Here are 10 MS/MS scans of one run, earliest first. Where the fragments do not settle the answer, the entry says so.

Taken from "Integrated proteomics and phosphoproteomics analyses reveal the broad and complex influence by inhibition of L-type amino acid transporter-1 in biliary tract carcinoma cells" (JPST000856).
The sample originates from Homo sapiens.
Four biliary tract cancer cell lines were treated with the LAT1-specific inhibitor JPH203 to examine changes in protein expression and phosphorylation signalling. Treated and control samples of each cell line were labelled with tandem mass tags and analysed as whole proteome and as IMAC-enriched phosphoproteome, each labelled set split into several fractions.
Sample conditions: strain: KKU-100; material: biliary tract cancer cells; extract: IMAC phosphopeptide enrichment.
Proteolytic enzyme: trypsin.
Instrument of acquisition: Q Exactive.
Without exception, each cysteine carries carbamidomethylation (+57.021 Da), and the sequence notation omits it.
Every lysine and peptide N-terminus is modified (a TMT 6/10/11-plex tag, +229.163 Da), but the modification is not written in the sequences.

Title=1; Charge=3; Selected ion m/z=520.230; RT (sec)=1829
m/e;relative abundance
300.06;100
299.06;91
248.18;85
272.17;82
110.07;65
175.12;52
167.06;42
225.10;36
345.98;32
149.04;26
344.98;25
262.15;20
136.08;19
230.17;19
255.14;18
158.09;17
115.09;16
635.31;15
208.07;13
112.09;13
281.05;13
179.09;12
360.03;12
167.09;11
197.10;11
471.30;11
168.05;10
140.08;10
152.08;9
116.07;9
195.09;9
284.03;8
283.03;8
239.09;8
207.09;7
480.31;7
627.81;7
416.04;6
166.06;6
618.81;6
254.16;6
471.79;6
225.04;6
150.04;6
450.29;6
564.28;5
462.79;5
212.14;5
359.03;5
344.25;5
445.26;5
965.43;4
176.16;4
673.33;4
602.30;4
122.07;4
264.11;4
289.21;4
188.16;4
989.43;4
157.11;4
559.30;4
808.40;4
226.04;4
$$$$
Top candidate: S(ph)HSSSEAYEPR (toss-up, 45%) / SHS(ph)SSEAYEPR (long shot, 30%) / SHSSS(ph)EAYEPR (long shot, 5%) / SHSS(ph)SEAYEPR (long shot, 5%)
Localization is not certain.
Organism: Homo sapiens
Interpreted peaks, assuming the first: imm(H) (110.07), imm(R-NH3) (112.09), imm(Y) (136.08), y1-H2O (157.11), y1-NH3 (158.09), y1 (175.12), whole tag (230.17), y2-H2O (254.16), y2-NH3 (255.14), y2 (272.17), y4 (564.28), y5 (635.31)

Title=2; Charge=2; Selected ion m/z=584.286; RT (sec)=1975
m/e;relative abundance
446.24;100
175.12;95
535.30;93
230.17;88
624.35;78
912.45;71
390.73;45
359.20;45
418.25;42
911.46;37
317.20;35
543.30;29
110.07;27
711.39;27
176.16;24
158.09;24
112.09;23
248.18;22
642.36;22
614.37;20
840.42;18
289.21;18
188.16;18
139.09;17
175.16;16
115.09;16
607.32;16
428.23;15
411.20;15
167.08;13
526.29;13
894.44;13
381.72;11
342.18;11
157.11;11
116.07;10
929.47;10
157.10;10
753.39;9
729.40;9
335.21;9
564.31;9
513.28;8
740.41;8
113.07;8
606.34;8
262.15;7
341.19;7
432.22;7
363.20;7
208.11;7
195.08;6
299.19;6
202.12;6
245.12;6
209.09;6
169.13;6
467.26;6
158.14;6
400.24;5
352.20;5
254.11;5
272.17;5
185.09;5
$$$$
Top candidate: SEPVS(ph)PSR (near certain, 99%)
Mods: phosphorylation on S5
Molecular formula: C43[13C]4H80N12[15N]O19P
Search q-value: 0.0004
Organism: Homo sapiens
Interpreted peaks: imm(R-NH3) (112.09), internal PS-CO (157.10), y1-H2O (157.11), y1-NH3 (158.09), internal PS-H2O (167.08), y1 (175.12), internal PS (185.09), whole tag (230.17), y2-NH3 (245.12), y2 (262.15), a1 (289.21), b1 (317.20), y3-H2O (341.19), y3-NH3 (342.18), y3 (359.20), a2 (418.25), b2-H2O (428.23), b2 (446.24), precursor-H3PO4 2+ (535.30), b3 (543.30), a4 (614.37), b4 (642.36), b5-H3PO4 (711.39), y7-H3PO4 (753.39)

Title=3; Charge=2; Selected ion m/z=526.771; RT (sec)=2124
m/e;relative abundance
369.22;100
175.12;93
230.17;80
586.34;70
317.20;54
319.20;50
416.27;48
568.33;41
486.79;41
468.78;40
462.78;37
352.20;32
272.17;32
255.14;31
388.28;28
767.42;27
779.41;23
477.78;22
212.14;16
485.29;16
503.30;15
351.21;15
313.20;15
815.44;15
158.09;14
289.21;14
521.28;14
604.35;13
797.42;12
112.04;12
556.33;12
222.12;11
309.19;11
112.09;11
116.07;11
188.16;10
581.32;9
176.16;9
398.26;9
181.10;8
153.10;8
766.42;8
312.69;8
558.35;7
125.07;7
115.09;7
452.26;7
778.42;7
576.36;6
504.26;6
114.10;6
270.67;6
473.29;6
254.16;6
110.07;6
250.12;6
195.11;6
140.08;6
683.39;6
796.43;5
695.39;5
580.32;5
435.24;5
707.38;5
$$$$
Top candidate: SVST(ph)PPR (near certain, 98%)
Mods: phosphorylation on T4
Molecular formula: C39[13C]4H75N11[15N]O16P
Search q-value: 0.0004
Organism: Homo sapiens
Interpreted peaks: imm(R-NH3) (112.09), y1-NH3 (158.09), y1 (175.12), internal PP (195.11), whole tag (230.17), y2-H2O (254.16), y2-NH3 (255.14), y2 (272.17), a1 (289.21), b1 (317.20), y3-H2O (351.21), y3-NH3 (352.20), y3 (369.22), a2 (388.28), b2-H2O (398.26), b2 (416.27), y4-H3PO4 (452.26), precursor-H3PO4 2+ (477.78), b3-H2O (485.29), b3 (503.30), b4-H3PO4 (586.34), b5-H3PO4 (683.39)

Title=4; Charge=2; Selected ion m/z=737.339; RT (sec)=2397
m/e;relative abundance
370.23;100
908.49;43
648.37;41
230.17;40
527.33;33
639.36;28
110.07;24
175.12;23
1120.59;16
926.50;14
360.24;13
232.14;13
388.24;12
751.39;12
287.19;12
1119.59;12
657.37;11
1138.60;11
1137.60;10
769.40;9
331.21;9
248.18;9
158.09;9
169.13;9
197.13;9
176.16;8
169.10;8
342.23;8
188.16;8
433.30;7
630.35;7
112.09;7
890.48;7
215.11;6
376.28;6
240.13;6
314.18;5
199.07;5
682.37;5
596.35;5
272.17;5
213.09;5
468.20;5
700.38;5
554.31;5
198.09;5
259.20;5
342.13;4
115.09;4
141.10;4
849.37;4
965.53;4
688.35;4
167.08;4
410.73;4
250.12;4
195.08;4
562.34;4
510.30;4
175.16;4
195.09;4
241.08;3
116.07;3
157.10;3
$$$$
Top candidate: GT(ph)PSQS(ph)PVVGR (near certain, 98%)
Mods: phosphorylation on T2 and phosphorylation on S6
Molecular formula: C53[13C]4H99N16[15N]O24P2
Organism: Homo sapiens
Interpreted peaks: imm(R-NH3) (112.09), internal VG (157.10), y1-NH3 (158.09), internal PV-CO (169.13), y1 (175.12), internal PV (197.13), y2-NH3 (215.11), whole tag (230.17), y2 (232.14), a1 (259.20), b1 (287.19), y3-NH3 (314.18), y3 (331.21), b2-H3PO4 (370.23), b2 (468.20), y5-NH3 (510.30), y5 (527.33), b4-H3PO4 (554.31), y6-H3PO4 (596.35), b5-H3PO4 (682.37), precursor-H3PO4 2+ (688.35), b6-H3PO4 (849.37), y9-H3PO4 (908.49)

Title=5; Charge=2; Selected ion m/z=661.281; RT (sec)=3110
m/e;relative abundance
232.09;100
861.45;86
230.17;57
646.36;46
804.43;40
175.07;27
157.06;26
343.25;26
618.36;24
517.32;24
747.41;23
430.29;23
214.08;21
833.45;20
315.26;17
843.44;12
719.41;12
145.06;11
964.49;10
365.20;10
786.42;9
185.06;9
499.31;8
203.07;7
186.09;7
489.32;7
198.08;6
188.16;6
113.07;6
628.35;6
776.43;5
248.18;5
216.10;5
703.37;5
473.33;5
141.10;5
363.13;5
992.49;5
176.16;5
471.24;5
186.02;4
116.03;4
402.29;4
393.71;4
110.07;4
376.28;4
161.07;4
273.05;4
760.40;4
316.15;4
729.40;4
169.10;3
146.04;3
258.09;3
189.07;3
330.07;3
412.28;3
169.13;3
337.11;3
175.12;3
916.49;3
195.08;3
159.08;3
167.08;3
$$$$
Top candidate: LSSETGGMGSS(ph) (likely, 65%) / LSSETGGMGS(ph)S (long shot, 30%)
Localization is not certain.
Organism: Homo sapiens
Interpreted peaks, assuming the first: internal GS (145.06), internal TG (159.08), internal GM-CO (161.07), y2-H3PO4 (175.07), y1 (186.02), internal GM (189.07), internal TGG (216.10), whole tag (230.17), y3-H3PO4 (232.09), y2 (273.05), a1 (315.26), y3 (330.07), b1 (343.25), y4-H3PO4 (363.13), a2 (402.29), b2-H2O (412.28), b2 (430.29), a3 (489.32), b3-H2O (499.31), b3 (517.32), a4 (618.36), b4-H2O (628.35), b4 (646.36), a5 (719.41), b5-H2O (729.40), b5 (747.41), a6 (776.43), b6-H2O (786.42), b6 (804.43), a7 (833.45), b7-H2O (843.44), b7 (861.45), a8 (964.49), b8 (992.49)

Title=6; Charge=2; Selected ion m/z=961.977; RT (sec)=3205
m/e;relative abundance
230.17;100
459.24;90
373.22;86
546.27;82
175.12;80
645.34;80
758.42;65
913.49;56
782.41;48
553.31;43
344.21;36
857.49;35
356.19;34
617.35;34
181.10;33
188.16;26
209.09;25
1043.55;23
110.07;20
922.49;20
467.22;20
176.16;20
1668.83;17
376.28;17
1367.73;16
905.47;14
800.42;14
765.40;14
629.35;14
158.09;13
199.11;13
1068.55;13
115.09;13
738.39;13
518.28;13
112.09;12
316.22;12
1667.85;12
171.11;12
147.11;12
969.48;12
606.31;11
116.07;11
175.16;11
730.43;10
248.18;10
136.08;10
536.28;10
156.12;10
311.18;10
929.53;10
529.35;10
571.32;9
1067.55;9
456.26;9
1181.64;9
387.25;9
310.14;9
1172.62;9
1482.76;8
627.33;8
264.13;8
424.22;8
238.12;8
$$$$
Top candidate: NDSVIVADQTPT(ph)PTR (likely, 65%) / NDSVIVADQT(ph)PTPTR (long shot, 30%)
Localization is not certain.
Organism: Homo sapiens
Interpreted peaks, assuming the first: imm(R-NH3) (112.09), y1-NH3 (158.09), internal VA (171.11), y1 (175.12), internal TP-H2O (181.10), internal TP (199.11), whole tag (230.17), a1 (316.22), b1 (344.21), y3-NH3 (356.19), y3 (373.22), y4-H3PO4 (456.26), b2 (459.24), a3 (518.28), b3 (546.27), y5-H3PO4 (553.31), a4 (617.35), b4-H2O (627.33), b4 (645.34), a5 (730.43), b5 (758.42), y7-H3PO4 (782.41), b6 (857.49), b8 (1043.55), y10-H3PO4 (1067.55)

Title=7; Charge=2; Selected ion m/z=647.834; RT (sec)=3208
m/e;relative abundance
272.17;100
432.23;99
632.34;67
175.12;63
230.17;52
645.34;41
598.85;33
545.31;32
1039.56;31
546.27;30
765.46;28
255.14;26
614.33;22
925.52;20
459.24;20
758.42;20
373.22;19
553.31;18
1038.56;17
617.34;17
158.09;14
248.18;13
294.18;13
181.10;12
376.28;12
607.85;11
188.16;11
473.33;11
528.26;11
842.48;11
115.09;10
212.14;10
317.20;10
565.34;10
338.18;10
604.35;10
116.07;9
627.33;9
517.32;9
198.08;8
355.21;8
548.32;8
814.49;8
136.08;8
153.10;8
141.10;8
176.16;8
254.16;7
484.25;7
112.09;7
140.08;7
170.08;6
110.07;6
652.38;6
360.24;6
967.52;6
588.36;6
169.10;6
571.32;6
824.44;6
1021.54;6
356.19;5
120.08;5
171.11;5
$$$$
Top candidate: SDISPLT(ph)PR (near certain, 98%)
Mods: phosphorylation on T7
Molecular formula: C50[13C]4H93N13[15N]O20P
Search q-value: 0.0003
Organism: Homo sapiens
Interpreted peaks: imm(R-NH3) (112.09), y1-NH3 (158.09), y1 (175.12), whole tag (230.17), y2-H2O (254.16), y2-NH3 (255.14), y2 (272.17), b1 (317.20), y3-H3PO4 (355.21), b2 (432.23), a3 (517.32), b3 (545.31), y5-H3PO4 (565.34), precursor-H3PO4 2+ (598.85), a4 (604.35), b4-H2O (614.33), b4 (632.34), y6-H3PO4 (652.38), y7-H3PO4 (765.46), a6 (814.49), b6 (842.48), b7-H3PO4 (925.52)

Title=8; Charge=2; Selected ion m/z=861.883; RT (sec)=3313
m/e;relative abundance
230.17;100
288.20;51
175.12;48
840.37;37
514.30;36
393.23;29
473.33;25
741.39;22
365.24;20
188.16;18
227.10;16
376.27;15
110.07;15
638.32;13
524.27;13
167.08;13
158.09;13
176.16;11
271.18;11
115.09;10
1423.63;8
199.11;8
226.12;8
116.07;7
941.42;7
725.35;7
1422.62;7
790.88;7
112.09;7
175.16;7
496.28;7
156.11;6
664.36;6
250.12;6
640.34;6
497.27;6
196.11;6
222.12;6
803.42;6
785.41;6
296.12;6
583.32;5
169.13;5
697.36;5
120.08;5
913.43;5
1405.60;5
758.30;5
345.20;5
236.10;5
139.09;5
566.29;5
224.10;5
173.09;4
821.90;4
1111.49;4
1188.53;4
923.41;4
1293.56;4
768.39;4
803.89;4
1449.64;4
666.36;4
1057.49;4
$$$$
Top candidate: YMNSDTTS(ph)PELR (near certain, 98%)
Mods: phosphorylation on S8
Molecular formula: C66[13C]4H113N17[15N]O28PS
Organism: Homo sapiens
Interpreted peaks: imm(R-NH3) (112.09), y1-NH3 (158.09), y1 (175.12), internal PE-CO (199.11), internal PE (227.10), whole tag (230.17), y2-NH3 (271.18), y2 (288.20), a1 (365.24), b1 (393.23), a2 (496.28), y4-NH3 (497.27), y4 (514.30), b2 (524.27), y5-H3PO4 (583.32), b3 (638.32), a4 (697.36), b4 (725.35), y7-H3PO4 (785.41), b5 (840.37), a6 (913.43), b6-H2O (923.41), b6 (941.42), b8-H3PO4 (1111.49)

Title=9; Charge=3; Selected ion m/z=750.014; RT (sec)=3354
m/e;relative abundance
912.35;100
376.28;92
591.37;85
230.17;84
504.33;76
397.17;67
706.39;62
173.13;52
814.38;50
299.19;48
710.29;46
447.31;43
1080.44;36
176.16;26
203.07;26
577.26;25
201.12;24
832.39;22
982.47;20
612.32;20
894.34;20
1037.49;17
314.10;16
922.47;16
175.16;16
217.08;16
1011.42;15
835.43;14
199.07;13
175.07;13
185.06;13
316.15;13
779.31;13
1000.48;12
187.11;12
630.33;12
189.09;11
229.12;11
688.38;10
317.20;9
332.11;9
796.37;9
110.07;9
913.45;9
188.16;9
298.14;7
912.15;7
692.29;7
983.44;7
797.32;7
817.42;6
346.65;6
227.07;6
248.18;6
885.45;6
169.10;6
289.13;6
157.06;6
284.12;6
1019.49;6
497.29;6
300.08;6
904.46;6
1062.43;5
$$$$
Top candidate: S(ph)PTDSDVSLDSEDSGAK (near certain, 99%)
Mods: phosphorylation on S1
Molecular formula: C83[13C]8H149N20[15N]2O41P
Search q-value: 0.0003
Organism: Homo sapiens
Interpreted peaks: internal VS-H2O (169.10), internal SL-CO (173.13), internal DS-CO (175.07), internal DS-H2O (185.06), internal VS (187.11), internal TD-CO (189.09), internal TD-H2O (199.07), internal SL (201.12), internal DS (203.07), internal TD (217.08), internal LD (229.12), whole tag (230.17), internal SLD-H2O (298.14), internal DSE-H2O (314.10), internal SLD (316.15), internal DSE (332.11), y1 (376.28), b1 (397.17), y2 (447.31), b3-H3PO4 (497.29), y3 (504.33), b3-H2O (577.26), y4 (591.37), b4-H3PO4 (612.32), y5-H2O (688.38), b4-H2O (692.29), y5 (706.39), b4 (710.29), b5-H2O (779.31), b5 (797.32), b6-H3PO4 (814.38), y6-H2O (817.42), y6 (835.43), b6-H2O (894.34), y7-H2O (904.46), b6 (912.35), b7-H3PO4 (913.45), y7 (922.47), b8-H3PO4 (1000.48), b7 (1011.42), y8-H2O (1019.49), y8 (1037.49), b8-H2O (1080.44)

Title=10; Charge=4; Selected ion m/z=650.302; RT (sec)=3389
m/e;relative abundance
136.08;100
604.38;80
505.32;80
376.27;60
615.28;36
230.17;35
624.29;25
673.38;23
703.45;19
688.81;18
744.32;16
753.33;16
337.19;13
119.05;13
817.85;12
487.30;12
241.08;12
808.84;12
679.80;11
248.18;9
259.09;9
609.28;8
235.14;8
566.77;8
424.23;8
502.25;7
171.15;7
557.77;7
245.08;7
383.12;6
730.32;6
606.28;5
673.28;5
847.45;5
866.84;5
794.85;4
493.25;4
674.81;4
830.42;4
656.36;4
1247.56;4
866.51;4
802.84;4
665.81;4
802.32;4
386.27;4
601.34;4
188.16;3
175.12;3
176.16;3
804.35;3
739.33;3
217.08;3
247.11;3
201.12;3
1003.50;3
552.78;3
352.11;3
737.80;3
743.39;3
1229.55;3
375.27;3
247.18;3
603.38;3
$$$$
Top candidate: RTADSSSS(ph)EDEEEYVVEK (toss-up, 55%) / RTADSSS(ph)SEDEEEYVVEK (toss-up, 40%)
Localization is not certain.
Organism: Homo sapiens
Interpreted peaks, assuming the first: imm(Y) (136.08), internal ED-CO (217.08), whole tag (230.17), internal EE-H2O (241.08), internal ED (245.08), internal EE (259.09), b4 2+ (337.19), y1 (376.27), b1 (386.27), b6 2+ (424.23), y2-H2O (487.30), b8-H3PO4 2+ (502.25), y2 (505.32), b9-H3PO4 2+ (566.77), y3 (604.38), b10-H3PO4 2+ (624.29), b4-NH3 (656.36), b10 2+ (673.28), b4 (673.38), b11-H3PO4 2+ (688.81), y4 (703.45), b11 2+ (737.80), b5-NH3 (743.39), b12-H3PO4 2+ (753.33), b12 2+ (802.32), b13-H3PO4 2+ (817.85), b6-NH3 (830.42), b6 (847.45), y5 (866.51), b13 2+ (866.84), b8-H3PO4 (1003.50), b10-H3PO4 (1247.56)